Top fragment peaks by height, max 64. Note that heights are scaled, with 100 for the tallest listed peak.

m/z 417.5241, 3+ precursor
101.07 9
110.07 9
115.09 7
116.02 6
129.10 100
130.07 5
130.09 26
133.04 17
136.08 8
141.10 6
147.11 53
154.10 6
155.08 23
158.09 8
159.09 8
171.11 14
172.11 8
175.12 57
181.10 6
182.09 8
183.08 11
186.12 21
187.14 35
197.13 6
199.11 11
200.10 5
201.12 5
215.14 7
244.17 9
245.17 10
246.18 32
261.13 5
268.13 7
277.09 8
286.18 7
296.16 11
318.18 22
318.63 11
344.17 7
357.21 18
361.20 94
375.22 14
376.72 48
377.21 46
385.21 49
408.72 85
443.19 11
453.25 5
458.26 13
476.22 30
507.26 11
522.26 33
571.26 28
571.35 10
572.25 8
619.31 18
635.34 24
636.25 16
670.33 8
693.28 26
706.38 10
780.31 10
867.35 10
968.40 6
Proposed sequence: GKPTSSGC(cam)DWR
Est. probability: 0.99
Other possibilities: none
Mods: carbamidomethylation on C8 | Elemental formula: C51H79N17O18S | Theoretical neutral mass: 1249.5510 Da | Explained intensity: 26% | From protein: Excitatory amino acid transporter 3 (Slc1a1, P51906) | Position in protein: 2-12 | Species: Mus musculus
Annotation: 361.20 is y2+; 175.12 is y1+; 476.22 is y3+; 693.28 is y5+; 186.12 is b2+; 133.04 is imm(C(cam)); 636.25 is y4+; 318.63 is y4++; 780.31 is y6+; 867.35 is y7+; 159.09 is imm(W); 158.09 is y1-NH3+; 344.17 is y2-NH3+; 453.25 is b5-H2O+

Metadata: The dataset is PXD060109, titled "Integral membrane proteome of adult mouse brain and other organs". Source species: Mus musculus. Conditions of this sample: genotype: wild type; material: kidney; extract: integral membrane fraction (carbonate-extracted); time: adult. The peptides result from digestion with trypsin.